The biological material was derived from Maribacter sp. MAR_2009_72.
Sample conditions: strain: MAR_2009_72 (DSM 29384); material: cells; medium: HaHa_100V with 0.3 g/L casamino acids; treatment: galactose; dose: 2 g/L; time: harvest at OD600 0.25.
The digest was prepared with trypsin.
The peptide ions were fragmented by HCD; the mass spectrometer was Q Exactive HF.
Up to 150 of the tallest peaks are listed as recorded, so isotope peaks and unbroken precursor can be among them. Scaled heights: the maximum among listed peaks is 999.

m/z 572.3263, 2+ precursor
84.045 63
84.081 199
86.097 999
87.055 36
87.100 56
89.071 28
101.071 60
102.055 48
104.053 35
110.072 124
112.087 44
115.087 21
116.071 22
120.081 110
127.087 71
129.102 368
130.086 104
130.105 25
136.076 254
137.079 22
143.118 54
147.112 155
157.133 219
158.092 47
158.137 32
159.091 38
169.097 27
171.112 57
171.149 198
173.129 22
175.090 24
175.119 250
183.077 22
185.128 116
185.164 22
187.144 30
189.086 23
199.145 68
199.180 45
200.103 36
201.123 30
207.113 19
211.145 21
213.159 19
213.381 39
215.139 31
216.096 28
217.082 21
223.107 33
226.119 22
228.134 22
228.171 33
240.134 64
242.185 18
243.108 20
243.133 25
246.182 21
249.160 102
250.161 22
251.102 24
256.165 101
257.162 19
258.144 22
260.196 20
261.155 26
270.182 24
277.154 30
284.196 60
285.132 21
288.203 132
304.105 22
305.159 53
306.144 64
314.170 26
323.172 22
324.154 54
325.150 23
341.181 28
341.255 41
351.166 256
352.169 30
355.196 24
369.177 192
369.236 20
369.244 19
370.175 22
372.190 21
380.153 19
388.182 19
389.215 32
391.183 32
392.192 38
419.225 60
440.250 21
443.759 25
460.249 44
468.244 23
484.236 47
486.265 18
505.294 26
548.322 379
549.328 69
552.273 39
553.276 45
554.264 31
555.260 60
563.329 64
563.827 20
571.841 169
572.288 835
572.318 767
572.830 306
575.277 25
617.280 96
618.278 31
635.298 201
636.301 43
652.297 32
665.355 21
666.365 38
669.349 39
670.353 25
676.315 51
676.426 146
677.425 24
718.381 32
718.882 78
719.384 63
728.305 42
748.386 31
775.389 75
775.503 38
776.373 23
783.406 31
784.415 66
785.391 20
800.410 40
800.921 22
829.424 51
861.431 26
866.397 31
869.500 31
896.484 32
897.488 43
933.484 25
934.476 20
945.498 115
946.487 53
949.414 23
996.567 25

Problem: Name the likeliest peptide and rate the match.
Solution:
* VVGIVTDGDIR, 0.90

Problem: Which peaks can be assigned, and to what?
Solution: Imm-L/I = 86.097; Imm-L/I iso1 = 87.100; Imm-R-NH3 = 112.087; y1-NH3 = 158.092; a2 = 171.149; y1 = 175.119; b2 = 199.145; a3 = 228.171; b3 = 256.165; internal-VGI = 270.182; y2 = 288.203; a4 = 341.255; b4 = 369.244; y4 = 460.249; precursor 2+ = 572.318; y5 = 575.277; y6 = 676.315; y7 = 775.389; y9 = 945.498

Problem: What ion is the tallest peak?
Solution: That peak, m/z 86.097, is Imm-L/I: the immonium ion of leucine or isoleucine.